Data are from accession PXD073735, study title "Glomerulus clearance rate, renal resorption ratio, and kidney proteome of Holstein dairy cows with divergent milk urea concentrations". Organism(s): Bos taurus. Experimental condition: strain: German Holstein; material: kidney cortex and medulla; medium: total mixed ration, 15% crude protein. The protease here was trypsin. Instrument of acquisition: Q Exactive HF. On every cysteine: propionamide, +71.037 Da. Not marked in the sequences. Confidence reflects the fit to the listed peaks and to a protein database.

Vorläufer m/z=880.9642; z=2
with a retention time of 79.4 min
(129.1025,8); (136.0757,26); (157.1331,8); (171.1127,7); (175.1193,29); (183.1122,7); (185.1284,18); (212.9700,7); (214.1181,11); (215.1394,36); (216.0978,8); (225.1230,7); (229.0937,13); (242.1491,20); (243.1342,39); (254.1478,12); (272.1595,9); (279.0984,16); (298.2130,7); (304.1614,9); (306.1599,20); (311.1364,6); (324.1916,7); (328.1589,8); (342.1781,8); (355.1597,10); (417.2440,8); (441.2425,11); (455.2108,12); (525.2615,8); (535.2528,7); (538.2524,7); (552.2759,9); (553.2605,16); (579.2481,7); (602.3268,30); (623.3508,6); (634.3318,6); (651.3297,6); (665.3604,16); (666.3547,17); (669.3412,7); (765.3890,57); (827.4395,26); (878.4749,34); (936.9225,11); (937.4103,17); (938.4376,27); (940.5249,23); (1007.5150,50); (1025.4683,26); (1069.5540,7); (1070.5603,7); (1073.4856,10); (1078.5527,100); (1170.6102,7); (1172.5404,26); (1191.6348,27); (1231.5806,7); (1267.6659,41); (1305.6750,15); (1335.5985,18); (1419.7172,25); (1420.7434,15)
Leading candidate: ELVNNLAEIYGQIER
Confidence: confident
Modifications: none; Elemental formula: C77H125N21O26; Monoisotopic mass: 1759.9105 Da; Precursor mass error: +1.9 ppm; Intensity explained: 58%; Bonds covered: 12 of 14; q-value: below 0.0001; Organism: Bos taurus; Neutral mass: 1759.914 Da
Peak assignments: [(136.0757, "imm(Y)"), (157.1331, "internal LA-CO"), (175.1193, "y1"), (185.1284, "internal LA"), (214.1181, "internal VN"), (215.1394, "a2"), (225.1230, "b2-H2O"), (229.0937, "internal NN"), (242.1491, "internal QI"), (243.1342, "b2"), (304.1614, "y2"), (324.1916, "b3-H2O"), (328.1589, "internal VNN"), (342.1781, "internal NNL"), (417.2440, "y3"), (441.2425, "internal LVNN"), (552.2759, "b5-H2O"), (553.2605, "b5-NH3"), (602.3268, "y5"), (665.3604, "b6-H2O"), (765.3890, "y6"), (878.4749, "y7"), (1007.5150, "y8"), (1078.5527, "y9"), (1191.6348, "y10"), (1305.6750, "y11"), (1419.7172, "y12")]
Probable co-eluting peptide: YDTNPTELGFTSFIR, 2+, precursor 880.93. Ions: b2 279.0984, y5 623.3508, y7 827.4395, y8 940.5249, y10 1170.6102, y11 1267.6659